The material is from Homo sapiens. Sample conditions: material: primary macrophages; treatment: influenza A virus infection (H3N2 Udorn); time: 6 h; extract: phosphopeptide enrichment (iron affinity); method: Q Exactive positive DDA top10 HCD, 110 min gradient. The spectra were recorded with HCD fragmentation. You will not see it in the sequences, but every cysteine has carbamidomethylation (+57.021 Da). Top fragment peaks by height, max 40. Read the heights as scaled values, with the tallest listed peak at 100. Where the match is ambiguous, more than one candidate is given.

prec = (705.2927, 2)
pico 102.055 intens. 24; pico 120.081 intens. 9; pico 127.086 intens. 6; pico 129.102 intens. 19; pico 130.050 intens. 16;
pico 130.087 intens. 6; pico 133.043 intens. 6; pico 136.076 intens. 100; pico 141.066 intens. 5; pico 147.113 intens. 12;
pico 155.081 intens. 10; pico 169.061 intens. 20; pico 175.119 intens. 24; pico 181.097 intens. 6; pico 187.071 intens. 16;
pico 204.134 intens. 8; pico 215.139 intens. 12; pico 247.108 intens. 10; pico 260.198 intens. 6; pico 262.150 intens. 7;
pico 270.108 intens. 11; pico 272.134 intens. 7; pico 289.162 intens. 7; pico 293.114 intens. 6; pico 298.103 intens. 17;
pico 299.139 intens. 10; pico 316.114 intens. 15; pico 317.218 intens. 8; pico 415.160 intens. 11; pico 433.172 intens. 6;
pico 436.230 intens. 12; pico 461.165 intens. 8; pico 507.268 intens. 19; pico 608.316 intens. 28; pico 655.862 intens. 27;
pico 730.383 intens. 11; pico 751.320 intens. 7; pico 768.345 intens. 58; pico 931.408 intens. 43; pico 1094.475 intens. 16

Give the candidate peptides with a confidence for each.
EGEYYCTAFNR, 99%

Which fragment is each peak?
* 175.119 = y1
* 289.162 = y2
* 436.230 = y3
* 507.268 = y4
* 608.316 = y5
* 768.345 = y6
* 931.408 = y7
* 1094.475 = y8
* 187.071 = b2
* 316.114 = b3
* 272.134 = y2-NH3
* 751.320 = y6-NH3
* 169.061 = b2-H2O
* 298.103 = b3-H2O
* 461.165 = b4-H2O
* 102.055 = a1
* 293.114 = int. EY
* 120.081 = Imm-F
* 133.043 = Imm-C(cam)
* 136.076 = Imm-Y

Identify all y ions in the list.
y1, y2, y3, y4, y5, y6, y7 and y8.

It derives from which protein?
Platelet endothelial cell adhesion molecule (PECAM1, P16284), residues 567 to 577.